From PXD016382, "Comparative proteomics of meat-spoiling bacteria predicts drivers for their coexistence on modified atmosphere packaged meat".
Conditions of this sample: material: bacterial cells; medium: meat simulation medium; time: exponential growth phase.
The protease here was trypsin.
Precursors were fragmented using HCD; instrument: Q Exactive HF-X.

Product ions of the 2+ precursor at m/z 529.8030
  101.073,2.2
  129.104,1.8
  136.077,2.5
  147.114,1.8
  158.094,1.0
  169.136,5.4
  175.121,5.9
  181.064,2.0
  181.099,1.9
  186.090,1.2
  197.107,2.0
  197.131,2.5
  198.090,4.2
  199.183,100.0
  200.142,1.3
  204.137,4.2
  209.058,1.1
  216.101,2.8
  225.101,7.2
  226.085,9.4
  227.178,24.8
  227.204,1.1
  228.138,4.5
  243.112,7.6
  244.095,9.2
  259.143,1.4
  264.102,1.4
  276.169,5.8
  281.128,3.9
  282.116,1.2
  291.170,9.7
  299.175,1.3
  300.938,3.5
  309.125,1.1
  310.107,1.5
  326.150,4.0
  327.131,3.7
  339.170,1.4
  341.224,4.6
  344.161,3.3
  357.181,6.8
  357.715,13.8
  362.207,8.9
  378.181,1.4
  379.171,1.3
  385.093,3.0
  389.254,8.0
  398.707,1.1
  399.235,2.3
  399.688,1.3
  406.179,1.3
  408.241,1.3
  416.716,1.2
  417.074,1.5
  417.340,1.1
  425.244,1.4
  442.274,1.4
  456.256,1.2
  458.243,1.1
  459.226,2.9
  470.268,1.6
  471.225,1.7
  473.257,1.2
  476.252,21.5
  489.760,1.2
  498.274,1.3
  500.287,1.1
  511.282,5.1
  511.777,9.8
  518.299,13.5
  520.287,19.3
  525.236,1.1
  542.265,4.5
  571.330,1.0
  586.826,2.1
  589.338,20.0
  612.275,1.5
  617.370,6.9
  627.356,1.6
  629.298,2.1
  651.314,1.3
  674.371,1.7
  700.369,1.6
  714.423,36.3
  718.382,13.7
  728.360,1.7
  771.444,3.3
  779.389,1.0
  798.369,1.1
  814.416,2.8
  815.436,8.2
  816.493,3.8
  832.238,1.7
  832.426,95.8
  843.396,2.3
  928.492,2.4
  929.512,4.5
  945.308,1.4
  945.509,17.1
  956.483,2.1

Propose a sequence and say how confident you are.
IINEINASGK, very high, 99%

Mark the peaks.
a2 (199.18) | y8 (832.43) | b2 (227.18) | y5 (476.25) | y6 (589.34) | y9 (945.51) | y7 (718.38) | y3 (291.17) | int NE-H2O (226.09) | int NE (244.10) | y4 (362.21) | int INE (357.18) | b3 (341.22) | int IN (228.14) | int ASG-H2O (198.09) | y2 (204.14) | y5-NH3 (459.23) | int ASG (216.10) | y8-H2O (814.42) | y9-NH3 (928.49) | y1-H2O (129.10) | y1 (147.11) | int NEIN (471.23) | y7-H2O (700.37) | b4 (470.27) | a4 (442.27) | int INE-H2O (339.17) | int IN-CO (200.14) | int INA (299.18) | y9++ (473.26) | int NA (186.09) | y8++ (416.72) | y5-H2O (458.24) | int NA-CO (158.09) | y6-H2O (571.33)
Another precursor seems to contribute: QNTPVEITR, charge 2, m/z 529.29; its peaks: y1 (175.12) | b2 (243.11) | y2 (276.17) | b3 (344.16) | y3 (389.25) | y4 (518.30) | y5 (617.37) | y6 (714.42) | y8 (929.51)